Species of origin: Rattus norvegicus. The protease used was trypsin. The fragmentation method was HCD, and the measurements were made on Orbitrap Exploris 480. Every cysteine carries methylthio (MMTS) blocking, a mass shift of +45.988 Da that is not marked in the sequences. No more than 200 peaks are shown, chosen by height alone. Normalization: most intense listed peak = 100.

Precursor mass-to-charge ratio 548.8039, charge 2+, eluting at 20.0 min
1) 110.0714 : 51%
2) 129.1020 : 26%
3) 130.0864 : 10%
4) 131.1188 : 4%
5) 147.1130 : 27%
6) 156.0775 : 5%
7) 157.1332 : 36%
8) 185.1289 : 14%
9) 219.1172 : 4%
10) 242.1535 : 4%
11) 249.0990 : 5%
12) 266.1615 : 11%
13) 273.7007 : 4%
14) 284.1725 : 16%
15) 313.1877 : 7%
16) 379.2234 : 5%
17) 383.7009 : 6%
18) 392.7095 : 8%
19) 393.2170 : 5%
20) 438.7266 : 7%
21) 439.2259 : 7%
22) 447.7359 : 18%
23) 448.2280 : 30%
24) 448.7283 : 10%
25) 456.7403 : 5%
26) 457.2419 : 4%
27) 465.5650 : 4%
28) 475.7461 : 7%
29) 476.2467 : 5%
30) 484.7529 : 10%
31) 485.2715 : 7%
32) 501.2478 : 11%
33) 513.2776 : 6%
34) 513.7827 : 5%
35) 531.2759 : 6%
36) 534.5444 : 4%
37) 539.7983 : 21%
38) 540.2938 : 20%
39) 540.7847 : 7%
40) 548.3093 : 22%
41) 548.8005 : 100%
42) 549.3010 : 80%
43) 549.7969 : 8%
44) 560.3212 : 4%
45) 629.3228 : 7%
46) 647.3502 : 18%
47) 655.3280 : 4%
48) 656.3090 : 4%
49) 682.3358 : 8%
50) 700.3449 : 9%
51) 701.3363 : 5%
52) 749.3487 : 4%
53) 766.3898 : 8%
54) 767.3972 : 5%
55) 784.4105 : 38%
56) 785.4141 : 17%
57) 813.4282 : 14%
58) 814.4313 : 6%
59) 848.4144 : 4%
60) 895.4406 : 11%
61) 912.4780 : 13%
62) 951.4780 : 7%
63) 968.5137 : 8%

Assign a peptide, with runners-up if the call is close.
1) ALQHSYLHK, very likely

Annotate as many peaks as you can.
imm. H	110.0714
y1-H2O	129.1020
y1-NH3	130.0864
y1	147.1130
a2	157.1332
b2	185.1289
y2-H2O	266.1615
y2	284.1725
b3	313.1877
y6-H2O^2+	383.7009
y6^2+	392.7095
y7-H2O^2+	447.7359
y7-NH3^2+	448.2280
y7-NH3^2+ iso1	448.7283
y7^2+	456.7403
y7^2+ iso1	457.2419
b8^2+	475.7461
b8^2+ iso1	476.2467
internal HSYL	501.2478
y8^2+	513.2776
y8^2+ iso1	513.7827
precursor-H2O^2+	539.7983
precursor^2+	548.8005
precursor^2+ iso1	549.3010
y4	560.3212
y5	647.3502
b6-H2O	682.3358
b6	700.3449
y6	784.4105
y6 iso1	785.4141
b7	813.4282
b7 iso1	814.4313
y7-NH3	895.4406
y7	912.4780